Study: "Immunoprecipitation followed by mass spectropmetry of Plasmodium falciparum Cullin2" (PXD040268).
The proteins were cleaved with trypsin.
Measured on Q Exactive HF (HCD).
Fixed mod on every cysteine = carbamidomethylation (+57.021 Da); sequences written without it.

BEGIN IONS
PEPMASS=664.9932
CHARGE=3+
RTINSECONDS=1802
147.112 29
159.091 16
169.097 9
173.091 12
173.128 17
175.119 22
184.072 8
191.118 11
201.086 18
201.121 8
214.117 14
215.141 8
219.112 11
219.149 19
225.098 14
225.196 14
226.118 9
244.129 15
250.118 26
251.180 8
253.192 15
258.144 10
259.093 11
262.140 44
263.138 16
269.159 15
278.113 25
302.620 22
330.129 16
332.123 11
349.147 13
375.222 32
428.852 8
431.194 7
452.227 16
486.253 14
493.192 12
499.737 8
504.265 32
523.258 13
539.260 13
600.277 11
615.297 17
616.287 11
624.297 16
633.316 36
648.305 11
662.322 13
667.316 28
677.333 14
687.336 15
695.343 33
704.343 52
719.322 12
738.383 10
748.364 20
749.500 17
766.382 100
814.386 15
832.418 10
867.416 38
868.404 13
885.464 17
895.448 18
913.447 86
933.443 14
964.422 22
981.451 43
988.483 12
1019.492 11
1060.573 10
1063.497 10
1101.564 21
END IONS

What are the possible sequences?
1) VQSHATAAFVNYAEELDK (high)

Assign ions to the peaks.
147.11 y(1); 262.14 y(2); 375.22 y(3); 504.27 y(4); 633.32 y(5); 704.34 y(6); 867.42 y(7); 981.45 y(8); 452.23 b(4); 523.26 b(5); 695.34 b(7); 766.38 b(8); 913.45 b(9); 244.13 y(2)-H2O; 486.25 y(4)-H2O; 615.30 y(5)-H2O; 616.29 y(5)-NH3; 964.42 y(8)-NH3; 1063.50 y(9)-NH3; 677.33 b(7)-H2O; 748.36 b(8)-H2O; 895.45 b(9)-H2O; 738.38 a(8); 173.09 int. AT; 191.12 int. AF-CO; 201.09 int. AE; 214.12 int. VN; 219.11 int. AF; 225.10 int. SH; 250.12 int. NY-CO; 259.09 int. EE; 278.11 int. NY; 330.13 int. AEE; 349.15 int. NYA; 493.19 int. YAEE